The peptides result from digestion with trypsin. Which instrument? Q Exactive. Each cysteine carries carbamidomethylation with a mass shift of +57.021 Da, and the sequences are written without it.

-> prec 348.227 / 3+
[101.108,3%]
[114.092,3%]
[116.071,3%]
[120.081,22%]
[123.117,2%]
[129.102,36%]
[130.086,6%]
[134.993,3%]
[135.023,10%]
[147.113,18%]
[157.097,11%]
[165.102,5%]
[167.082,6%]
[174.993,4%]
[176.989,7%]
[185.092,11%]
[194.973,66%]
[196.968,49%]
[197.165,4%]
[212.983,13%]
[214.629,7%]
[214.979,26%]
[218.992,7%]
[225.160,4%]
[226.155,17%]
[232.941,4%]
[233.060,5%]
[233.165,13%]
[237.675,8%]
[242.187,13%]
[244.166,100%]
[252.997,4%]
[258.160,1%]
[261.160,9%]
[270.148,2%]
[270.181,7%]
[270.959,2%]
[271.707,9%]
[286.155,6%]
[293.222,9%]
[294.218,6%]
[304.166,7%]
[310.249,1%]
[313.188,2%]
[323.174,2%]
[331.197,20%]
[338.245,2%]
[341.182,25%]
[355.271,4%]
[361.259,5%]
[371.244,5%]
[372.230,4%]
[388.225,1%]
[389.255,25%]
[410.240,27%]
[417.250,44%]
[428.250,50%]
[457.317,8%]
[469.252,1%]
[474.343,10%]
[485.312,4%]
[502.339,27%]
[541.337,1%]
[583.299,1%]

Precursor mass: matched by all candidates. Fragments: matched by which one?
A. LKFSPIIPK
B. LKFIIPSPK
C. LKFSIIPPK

LKFIIPSPK, labeled B.

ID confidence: near certain
Assigned peaks: 244.166 y2; 428.250 y4; 129.102 y1-H2O; 502.339 b4; 410.240 y4-H2O; 389.255 b3; 120.081 Imm-F; 331.197 y3; 147.113 y1; 226.155 y2-H2O; 233.165 int(FI-CO); 242.187 b2; 185.092 int(PS); 157.097 y3-H2O 2+; 474.343 a4; 261.160 int(FI); 214.629 y4 2+; 130.086 y1-NH3; 167.082 int(PS-H2O); 371.244 b3-H2O; 361.259 a3; 225.160 b2-NH3; 372.230 b3-NH3; 485.312 b4-NH3; 101.108 Imm-K; 313.188 y3-H2O; 541.337 y5